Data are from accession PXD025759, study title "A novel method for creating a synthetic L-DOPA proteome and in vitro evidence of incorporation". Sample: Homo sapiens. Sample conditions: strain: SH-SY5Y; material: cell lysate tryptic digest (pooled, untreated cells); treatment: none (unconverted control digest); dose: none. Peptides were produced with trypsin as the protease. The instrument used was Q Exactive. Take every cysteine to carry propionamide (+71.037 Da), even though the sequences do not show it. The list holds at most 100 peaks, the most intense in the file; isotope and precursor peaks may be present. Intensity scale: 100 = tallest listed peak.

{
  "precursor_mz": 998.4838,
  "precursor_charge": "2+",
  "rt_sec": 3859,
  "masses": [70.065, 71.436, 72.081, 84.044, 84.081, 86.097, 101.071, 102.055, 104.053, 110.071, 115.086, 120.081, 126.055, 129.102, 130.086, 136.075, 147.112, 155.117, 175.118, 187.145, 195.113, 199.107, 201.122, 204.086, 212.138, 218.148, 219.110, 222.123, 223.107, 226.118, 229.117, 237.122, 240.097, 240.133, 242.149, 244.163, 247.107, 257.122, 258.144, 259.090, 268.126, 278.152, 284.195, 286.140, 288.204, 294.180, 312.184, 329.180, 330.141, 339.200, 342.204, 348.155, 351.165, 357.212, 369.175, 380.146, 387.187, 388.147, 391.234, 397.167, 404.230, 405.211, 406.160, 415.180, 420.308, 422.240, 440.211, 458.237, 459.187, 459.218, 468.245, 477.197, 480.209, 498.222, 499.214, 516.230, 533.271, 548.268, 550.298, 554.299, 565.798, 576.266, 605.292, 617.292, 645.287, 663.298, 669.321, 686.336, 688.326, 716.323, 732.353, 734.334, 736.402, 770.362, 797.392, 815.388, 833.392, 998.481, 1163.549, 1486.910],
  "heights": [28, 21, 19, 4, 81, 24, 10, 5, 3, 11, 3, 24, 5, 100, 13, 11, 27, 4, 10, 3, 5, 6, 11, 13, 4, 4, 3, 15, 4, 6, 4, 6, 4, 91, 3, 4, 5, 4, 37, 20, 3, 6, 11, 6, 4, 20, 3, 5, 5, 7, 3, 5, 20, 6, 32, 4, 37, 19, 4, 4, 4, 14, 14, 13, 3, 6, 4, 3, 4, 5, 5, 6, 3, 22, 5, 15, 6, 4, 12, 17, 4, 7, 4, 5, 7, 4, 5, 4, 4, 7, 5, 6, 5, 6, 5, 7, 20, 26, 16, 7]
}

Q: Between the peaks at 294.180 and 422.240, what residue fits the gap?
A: They sit 128.060 apart, and that matches glutamine (Q) (residue mass 128.059).

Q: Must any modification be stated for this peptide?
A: No, none to report.

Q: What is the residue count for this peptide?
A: Residue count: 17.

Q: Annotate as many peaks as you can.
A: 147.11 is y1 +K, 294.18 is y2 +F, 422.24 is y3 +Q, 550.30 is y4 +Q, 736.40 is y6 +SV, 258.14 is b2 +EK, 387.19 is b3 +E, 516.23 is b4 +E, 663.30 is b5 +F, 734.33 is b6 +A, 129.10 is y1-H2O, 130.09 is y1-NH3, 404.23 is y3-H2O, 405.21 is y3-NH3, 533.27 is y4-NH3, 732.35 is y13-NH3++, 240.13 is b2-H2O, 369.18 is b3-H2O, 498.22 is b4-H2O, 645.29 is b5-H2O, 716.32 is b6-H2O, 815.39 is b7-H2O, 102.06 is a1, 998.48 is parent++, 257.12 is int. QQ, 259.09 is int. EE, 348.16 is int. EFA, 388.15 is int. EEF-H2O, 406.16 is int. EEF, 440.21 is int. VPEN, 477.20 is int. EEFA, 70.07 is Imm-P, 72.08 is Imm-V, 84.04 is Imm-E-H2O, 84.08 is Imm-K-NH3, 101.07 is Imm-Q, 120.08 is Imm-F

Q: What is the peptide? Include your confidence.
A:
- EKEEFAVPENSSVQQFK (very high, 99%)

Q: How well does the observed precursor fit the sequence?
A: The theoretical value, m/z 998.4865, yields a relative error of -2.7 ppm.

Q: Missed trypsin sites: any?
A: 1 missed: after K2.